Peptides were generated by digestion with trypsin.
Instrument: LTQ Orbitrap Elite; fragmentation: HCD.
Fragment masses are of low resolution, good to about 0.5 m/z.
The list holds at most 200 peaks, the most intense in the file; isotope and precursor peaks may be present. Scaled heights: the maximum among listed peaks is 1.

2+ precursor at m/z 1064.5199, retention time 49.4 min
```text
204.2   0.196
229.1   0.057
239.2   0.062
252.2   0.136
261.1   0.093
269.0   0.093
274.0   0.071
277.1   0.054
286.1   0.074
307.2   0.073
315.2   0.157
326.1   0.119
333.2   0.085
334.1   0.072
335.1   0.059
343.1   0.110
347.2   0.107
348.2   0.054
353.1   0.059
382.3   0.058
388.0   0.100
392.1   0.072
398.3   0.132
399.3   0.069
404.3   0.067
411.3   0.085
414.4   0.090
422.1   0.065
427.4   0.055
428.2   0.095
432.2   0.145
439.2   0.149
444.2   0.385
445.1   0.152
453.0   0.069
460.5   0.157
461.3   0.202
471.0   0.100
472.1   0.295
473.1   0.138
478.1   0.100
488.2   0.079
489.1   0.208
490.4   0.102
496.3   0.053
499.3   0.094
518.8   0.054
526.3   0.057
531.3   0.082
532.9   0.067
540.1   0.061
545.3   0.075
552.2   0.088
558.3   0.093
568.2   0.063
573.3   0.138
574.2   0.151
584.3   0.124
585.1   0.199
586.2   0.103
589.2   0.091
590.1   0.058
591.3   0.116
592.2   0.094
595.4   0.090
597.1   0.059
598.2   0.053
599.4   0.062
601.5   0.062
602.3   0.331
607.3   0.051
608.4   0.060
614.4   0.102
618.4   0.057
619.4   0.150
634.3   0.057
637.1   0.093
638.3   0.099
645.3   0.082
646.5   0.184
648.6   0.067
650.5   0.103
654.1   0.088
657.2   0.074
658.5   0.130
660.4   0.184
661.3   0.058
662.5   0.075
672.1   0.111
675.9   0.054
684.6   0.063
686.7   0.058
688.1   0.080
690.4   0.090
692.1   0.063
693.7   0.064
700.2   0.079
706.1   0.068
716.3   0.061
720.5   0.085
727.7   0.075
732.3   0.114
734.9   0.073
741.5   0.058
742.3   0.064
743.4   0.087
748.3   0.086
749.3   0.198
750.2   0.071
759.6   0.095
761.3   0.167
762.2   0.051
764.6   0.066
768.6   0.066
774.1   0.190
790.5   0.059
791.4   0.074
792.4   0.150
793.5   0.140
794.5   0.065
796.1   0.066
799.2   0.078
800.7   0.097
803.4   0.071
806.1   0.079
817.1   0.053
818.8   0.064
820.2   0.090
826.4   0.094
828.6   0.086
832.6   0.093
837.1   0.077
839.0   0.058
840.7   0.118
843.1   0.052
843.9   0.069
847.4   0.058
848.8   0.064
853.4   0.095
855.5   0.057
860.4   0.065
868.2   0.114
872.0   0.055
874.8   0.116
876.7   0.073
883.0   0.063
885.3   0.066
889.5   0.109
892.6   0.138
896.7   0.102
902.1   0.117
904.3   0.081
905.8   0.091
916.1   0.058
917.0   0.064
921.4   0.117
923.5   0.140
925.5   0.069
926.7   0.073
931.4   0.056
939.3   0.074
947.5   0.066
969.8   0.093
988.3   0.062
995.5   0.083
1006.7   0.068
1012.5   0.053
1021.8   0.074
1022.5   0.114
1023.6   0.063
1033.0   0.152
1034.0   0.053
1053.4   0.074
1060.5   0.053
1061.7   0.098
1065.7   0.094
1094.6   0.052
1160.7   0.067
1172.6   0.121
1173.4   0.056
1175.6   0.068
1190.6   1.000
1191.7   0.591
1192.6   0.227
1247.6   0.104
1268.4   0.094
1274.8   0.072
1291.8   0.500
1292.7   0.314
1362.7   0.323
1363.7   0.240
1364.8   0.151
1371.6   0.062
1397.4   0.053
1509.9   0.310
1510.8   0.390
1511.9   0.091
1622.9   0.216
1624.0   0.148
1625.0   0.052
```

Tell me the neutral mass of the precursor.
2127.025 Da, calculated as (m/z − 1.00728) × 2.

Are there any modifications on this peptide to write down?
No, none.

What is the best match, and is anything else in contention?
NGNGYLFATPATQFDVVEGK (confidence 0.99)

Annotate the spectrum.
204.2 [y2] | 286.1 [b3] | 315.2 [a4 or y3-H2O] | 326.1 [b4-NH3] | 333.2 [y3] | 343.1 [b4] | 432.2 [y4] | 488.2 [b5-H2O] | 489.1 [b5-NH3] | 531.3 [y5] | 591.3 [a6] | 602.3 [b6-NH3] | 619.4 [b6] | 646.5 [y6 or y12++] | 748.3 [b7-H2O] | 749.3 [b7-NH3] | 750.2 [b7-NH3 isotope] | 793.5 [y7] | 794.5 [y7 isotope] | 921.4 [b9-NH3 or y8] | 1022.5 [y9] | 1023.6 [y9 isotope] | 1172.6 [y11-H2O] | 1190.6 [y11] | 1191.7 [y11 isotope] | 1291.8 [y12] | 1292.7 [y12 isotope] | 1362.7 [y13] | 1363.7 [y13 isotope] | 1509.9 [y14] | 1622.9 [y15] | 1624.0 [y15 isotope]

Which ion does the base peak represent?
m/z 1190.6, ion y11, the last 11 residues (PATQFDVVEGK), charge 1+.

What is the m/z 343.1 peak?
The identity of the m/z 343.1 peak is b4: the first 4 residues (NGNG), charge 1+.

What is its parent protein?
cellulase (Ccel_1236, Q0PRN3, Ruminiclostridium cellulolyticum), residues 142 to 161.